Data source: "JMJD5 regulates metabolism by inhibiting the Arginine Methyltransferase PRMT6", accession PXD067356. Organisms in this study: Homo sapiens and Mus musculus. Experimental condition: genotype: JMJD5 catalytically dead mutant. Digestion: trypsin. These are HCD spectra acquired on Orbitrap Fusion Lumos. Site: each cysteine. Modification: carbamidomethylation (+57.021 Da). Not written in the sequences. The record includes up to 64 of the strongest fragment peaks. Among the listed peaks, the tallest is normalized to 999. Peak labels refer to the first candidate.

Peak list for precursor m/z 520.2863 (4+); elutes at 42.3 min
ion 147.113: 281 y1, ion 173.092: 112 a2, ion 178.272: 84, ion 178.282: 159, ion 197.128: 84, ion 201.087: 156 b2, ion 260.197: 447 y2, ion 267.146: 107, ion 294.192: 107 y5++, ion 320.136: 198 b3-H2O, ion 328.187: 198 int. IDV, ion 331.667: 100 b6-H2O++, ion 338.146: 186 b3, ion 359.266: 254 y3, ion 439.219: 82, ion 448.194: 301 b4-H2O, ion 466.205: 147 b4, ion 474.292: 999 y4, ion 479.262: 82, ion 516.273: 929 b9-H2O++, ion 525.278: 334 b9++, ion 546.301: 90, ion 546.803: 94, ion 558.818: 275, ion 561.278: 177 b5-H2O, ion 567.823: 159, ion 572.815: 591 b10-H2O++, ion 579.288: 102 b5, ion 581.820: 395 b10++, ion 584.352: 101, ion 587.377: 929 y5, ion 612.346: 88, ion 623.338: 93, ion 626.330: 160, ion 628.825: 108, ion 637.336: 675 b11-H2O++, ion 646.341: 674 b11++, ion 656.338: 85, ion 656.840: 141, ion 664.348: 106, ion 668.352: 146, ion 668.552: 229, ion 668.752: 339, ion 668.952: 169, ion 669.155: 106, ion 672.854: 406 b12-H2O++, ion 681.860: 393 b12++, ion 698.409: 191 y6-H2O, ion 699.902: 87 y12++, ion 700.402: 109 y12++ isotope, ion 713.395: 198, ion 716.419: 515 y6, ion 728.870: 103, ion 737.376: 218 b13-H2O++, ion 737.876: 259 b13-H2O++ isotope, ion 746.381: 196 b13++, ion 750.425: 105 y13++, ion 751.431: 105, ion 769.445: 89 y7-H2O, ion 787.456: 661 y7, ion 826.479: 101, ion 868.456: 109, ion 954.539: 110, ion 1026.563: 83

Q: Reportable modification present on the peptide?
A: Modifications to report: none.

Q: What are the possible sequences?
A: {"EAHQITVRNLEAEIDVLK": "99%"}

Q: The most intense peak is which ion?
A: The ion observed at m/z 474.292 is y4. It represents the last 4 residues (DVLK), charge 1+.

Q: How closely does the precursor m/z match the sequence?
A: We calculate m/z 520.2865, so the error is -0.3 ppm.

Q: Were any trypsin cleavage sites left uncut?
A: The chain stayed uncut after R8, which makes 1.